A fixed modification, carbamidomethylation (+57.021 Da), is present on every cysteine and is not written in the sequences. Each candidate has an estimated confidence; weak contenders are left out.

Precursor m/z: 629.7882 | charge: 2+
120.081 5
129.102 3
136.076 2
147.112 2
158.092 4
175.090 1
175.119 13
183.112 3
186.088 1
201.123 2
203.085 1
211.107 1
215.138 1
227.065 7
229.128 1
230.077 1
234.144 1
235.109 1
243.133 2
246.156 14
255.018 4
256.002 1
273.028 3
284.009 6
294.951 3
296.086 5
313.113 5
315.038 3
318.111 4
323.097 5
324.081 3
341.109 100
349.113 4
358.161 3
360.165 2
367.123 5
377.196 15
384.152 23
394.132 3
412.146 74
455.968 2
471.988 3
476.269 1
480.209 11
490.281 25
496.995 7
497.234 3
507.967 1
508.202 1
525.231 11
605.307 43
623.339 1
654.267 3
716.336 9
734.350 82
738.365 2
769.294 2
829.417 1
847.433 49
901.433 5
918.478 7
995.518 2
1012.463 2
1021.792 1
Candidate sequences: {"(pyro)-QDNALEDLMAR": "99%"}
Formula: C51H83N15O20S; Mass error: -3.3 ppm; Matched intensity: 84%; Cleavages seen: 9 of 10; Protein: Ubiquitin-associated protein 1 (UBAP1, Q9NZ09); Position in protein: 488-498; Protein's organism: Homo sapiens
Labelled peaks: 158.092 is y_1-NH3 | 175.090 is MA-CO internal | 175.119 is y_1 | 186.088 is NA internal | 203.085 is MA internal | 215.138 is LE-CO internal | 227.065 is b_2 | 229.128 is y_2-NH3 | 230.077 is DN internal | 243.133 is LE internal | 246.156 is y_2 | 313.113 is a_3 | 323.097 is b_3-H2O | 324.081 is b_3-NH3 | 341.109 is b_3 | 358.161 is LED internal | 377.196 is y_3 | 384.152 is a_4 | 394.132 is b_4-H2O | 412.146 is b_4 | 490.281 is y_4 | 497.234 is a_5 | 508.202 is b_5-NH3 | 525.231 is b_5 | 605.307 is y_5 | 654.267 is b_6 | 716.336 is y_6-H2O | 734.350 is y_6 | 769.294 is b_7 | 829.417 is y_7-H2O | 847.433 is y_7 | 918.478 is y_8

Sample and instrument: Organism: Homo sapiens. Fragmented by HCD.